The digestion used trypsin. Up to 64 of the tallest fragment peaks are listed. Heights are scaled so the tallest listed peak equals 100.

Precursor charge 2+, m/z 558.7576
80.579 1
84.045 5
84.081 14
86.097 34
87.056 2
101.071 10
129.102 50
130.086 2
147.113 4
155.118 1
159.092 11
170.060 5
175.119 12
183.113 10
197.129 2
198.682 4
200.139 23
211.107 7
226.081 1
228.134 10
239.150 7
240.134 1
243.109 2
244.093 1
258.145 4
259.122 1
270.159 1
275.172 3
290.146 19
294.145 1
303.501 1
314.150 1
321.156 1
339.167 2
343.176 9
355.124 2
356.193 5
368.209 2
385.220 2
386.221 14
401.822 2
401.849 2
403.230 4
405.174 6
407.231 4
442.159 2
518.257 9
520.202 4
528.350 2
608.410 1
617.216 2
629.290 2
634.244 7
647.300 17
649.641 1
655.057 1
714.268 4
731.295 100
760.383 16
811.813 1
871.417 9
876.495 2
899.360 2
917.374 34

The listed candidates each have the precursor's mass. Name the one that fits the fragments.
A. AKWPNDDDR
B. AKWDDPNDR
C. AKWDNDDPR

A, which is AKWPNDDDR. The number of matched b and y ions is 9 for A, 6 for B and 5 for C.

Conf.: high, 99%
Fragment matches: imm(K-NH3) at 84.081, imm(N) at 87.056, imm(W) at 159.092, y(1) at 175.119, b(2)-NH3 at 183.113, b(2) at 200.139, y(2) at 290.146, b(3)-H2O at 368.209, b(3) at 386.221, y(3) at 405.174, int. PNDD at 442.159, y(4) at 520.202, y(5)-NH3 at 617.216, y(5) at 634.244, y(6)-NH3 at 714.268, y(6) at 731.295, y(7)-H2O at 899.360, y(7) at 917.374
Looks chimeric with: LNQLEDQQK [z=2] - y(1) at 147.113, b(2) at 228.134, y(2) at 275.172, b(3) at 356.193, y(3) at 403.230, y(4) at 518.257, y(5) at 647.300, y(6) at 760.383